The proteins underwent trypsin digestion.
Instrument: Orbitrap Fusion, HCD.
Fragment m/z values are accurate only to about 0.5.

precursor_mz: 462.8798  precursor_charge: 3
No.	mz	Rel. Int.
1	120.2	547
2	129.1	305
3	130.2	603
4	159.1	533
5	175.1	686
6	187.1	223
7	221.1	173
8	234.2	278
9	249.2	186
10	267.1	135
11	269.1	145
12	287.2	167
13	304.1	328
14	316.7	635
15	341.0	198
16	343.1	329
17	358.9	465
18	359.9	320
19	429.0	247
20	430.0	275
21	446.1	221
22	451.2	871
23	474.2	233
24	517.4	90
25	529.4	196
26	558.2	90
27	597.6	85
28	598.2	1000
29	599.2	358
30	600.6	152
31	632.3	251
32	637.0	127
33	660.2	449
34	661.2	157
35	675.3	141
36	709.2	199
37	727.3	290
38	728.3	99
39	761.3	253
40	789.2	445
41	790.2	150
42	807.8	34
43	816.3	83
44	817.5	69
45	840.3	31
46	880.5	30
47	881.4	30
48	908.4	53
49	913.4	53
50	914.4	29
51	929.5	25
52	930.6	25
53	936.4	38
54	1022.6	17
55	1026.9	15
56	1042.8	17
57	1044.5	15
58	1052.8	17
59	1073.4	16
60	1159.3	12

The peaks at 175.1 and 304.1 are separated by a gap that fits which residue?
The gap is 129.0, which matches glutamate (E), residue mass 129.0.

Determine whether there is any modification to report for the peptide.
The answer is no.

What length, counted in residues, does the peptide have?
It has 10 residues.

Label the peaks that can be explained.
175.1 y1; 304.1 y2; 451.2 y3; 598.2 y4; 727.3 y5; 913.4 y6; 1044.5 y7; 600.6 y8++; 187.1 b2; 343.1 b3; 474.2 b4; 660.2 b5; 789.2 b6; 936.4 b7; 287.2 y2-NH3; 446.1 a4; 908.4 a7; 120.2 imm. F; 159.1 imm. W; 599.2 y4 isotope; 661.2 b5 isotope; 728.3 y5 isotope; 790.2 b6 isotope; 914.4 y6 isotope

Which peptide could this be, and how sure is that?
GERMWEFFER
How sure: firm, 99%
Other contenders: none

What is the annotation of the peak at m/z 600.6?
The ion observed at m/z 600.6 is y8++. It represents the last 8 residues (RMWEFFER), charge 2+.